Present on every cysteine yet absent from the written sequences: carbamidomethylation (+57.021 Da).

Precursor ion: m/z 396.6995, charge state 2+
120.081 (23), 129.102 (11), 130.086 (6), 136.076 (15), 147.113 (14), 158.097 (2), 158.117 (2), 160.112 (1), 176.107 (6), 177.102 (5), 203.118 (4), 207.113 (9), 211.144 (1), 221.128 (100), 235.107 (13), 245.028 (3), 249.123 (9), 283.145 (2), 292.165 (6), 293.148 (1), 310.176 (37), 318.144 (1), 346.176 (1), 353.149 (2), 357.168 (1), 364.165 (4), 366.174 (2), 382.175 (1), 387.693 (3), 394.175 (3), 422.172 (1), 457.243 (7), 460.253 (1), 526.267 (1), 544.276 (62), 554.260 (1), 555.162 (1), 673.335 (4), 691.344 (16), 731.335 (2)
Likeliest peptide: TFSFYK
Probability: 99%
Molecular formula: C40H53N7O10 | Theoretical neutral mass: 791.3854 Da | Intensity explained: 89% | Cleavages seen: 5 of 5 | Protein's organism: Homo sapiens | Precursor neutral mass: 791.384 Da | Residues whose order the peaks leave open: none
Fragment matches:
120.081	immonium F
129.102	y1-H2O
130.086	y1-NH3
136.076	immonium Y
147.113	y1
207.113	internal FS-CO
221.128	a2
235.107	internal FS
249.123	b2
292.165	y2-H2O
293.148	y2-NH3
310.176	y2
318.144	b3-H2O
346.176	y5^2
364.165	internal FSF-H2O
382.175	internal FSF
387.693	parent-H2O^2
457.243	y3
526.267	y4-H2O
544.276	y4
673.335	y5-H2O
691.344	y5

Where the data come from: The biological source of the sample is Homo sapiens. Digestion enzyme: trypsin. The fragments were produced by HCD.